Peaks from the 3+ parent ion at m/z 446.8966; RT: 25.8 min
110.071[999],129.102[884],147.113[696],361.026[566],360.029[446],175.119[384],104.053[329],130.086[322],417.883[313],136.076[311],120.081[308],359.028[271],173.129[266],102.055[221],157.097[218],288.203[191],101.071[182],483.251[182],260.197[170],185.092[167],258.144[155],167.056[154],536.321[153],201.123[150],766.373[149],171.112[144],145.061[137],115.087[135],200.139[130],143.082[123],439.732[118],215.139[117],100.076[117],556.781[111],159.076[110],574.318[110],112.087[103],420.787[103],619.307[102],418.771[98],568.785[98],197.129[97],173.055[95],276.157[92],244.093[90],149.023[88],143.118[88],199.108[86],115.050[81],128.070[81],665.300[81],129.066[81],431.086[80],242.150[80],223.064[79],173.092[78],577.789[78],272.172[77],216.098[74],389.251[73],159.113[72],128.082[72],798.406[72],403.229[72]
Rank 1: SPENISHADQLK (confidence 90%)
Formula: C56H91N17O21
Theoretical neutral mass: 1337.6575 Da
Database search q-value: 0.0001
Source protein: Cyclin-dependent kinase-like 5 (Cdkl5, Q3UTQ8)
Organism: Mus musculus
Stretches of unproven order: E3-I5, S6-H7, A8-Q10
Peak assignments: y1 = 147.113, y2 = 260.197, y5 = 574.318, y7 = 798.406, y10^2 = 577.789, y11^3 = 417.883, b2 = 185.092, y1-18 = 129.102, y1-17 = 130.086, y10-18^2 = 568.785, a2 = 157.097, immonium Q = 101.071, immonium E = 102.055, immonium H = 110.071

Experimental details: Taxon: Mus musculus. Experimental condition: material: brain tryptic digest; dose: 100 ng peptide injected. The protein sample was treated with trypsin for digestion. The instrument in this experiment was Q Exactive; ions were fragmented by HCD.